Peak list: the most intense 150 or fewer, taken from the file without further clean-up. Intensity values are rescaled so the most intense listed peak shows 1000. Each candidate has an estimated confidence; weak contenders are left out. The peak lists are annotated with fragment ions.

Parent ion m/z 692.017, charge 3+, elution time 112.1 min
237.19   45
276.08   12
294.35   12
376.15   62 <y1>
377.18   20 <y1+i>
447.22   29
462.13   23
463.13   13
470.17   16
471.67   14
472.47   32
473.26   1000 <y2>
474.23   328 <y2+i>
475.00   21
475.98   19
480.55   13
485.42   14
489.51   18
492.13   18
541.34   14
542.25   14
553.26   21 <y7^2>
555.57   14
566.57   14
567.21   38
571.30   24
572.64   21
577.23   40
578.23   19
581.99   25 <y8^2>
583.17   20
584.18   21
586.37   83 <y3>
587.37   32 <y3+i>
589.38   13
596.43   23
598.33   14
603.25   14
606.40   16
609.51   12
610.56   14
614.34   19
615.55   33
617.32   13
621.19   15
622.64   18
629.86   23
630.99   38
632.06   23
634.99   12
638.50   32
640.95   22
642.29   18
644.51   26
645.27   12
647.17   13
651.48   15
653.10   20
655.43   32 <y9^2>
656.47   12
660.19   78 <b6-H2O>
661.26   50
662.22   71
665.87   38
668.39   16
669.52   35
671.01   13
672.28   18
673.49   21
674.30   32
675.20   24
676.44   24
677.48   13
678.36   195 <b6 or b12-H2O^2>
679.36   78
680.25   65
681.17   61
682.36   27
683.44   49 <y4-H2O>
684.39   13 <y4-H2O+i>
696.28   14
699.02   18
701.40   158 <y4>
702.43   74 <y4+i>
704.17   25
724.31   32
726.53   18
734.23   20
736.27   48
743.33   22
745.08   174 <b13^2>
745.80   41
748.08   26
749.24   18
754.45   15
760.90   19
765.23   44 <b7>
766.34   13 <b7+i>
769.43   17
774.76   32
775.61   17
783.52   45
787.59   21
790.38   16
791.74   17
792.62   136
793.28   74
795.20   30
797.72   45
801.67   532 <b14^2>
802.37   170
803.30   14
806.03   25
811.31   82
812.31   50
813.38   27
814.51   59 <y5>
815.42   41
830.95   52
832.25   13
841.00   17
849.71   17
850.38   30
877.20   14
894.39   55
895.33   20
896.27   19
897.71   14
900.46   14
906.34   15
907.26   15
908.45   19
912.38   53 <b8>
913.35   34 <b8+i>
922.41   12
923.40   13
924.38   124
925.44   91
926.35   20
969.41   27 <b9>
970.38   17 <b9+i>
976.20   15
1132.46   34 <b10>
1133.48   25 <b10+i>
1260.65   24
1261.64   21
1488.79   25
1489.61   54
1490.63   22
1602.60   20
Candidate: M[+15.9949]QDTSVSFGYQLDLPK[+229.1629] (confidence 0.99)
Modifications: oxidation on M1 and a TMT 6/10/11-plex tag on K16
Formula: C89[13C]4H145N20[15N]O30S
Calculated monoisotopic mass: 2073.0291 Da
Share of listed intensity explained: 47%
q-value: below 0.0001
Protein's organism: Homo sapiens
Precursor neutral mass: 2073.029 Da

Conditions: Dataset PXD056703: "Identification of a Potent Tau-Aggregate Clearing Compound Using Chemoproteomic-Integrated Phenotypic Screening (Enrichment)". The analysed material came from Homo sapiens. Chemoproteomic target identification for a tau-aggregate clearing compound: SH-SY5Y cells were treated with photoaffinity/alkyne probe compounds with or without excess competitor compound, and probe-labelled proteins were enriched and quantified by TMT multiplexing. The study aims to find the protein targets (e.g. ER thioredoxin-domain proteins) that mediate tau aggregate clearance. Recorded for this sample: strain: SH-SY5Y; material: cell lysate; extract: streptavidin enrichment of probe-labelled proteins. The protease used was trypsin. Instrument: Orbitrap Fusion Lumos (fragmentation by CID). Expect fragment mass errors of up to 0.5 m/z.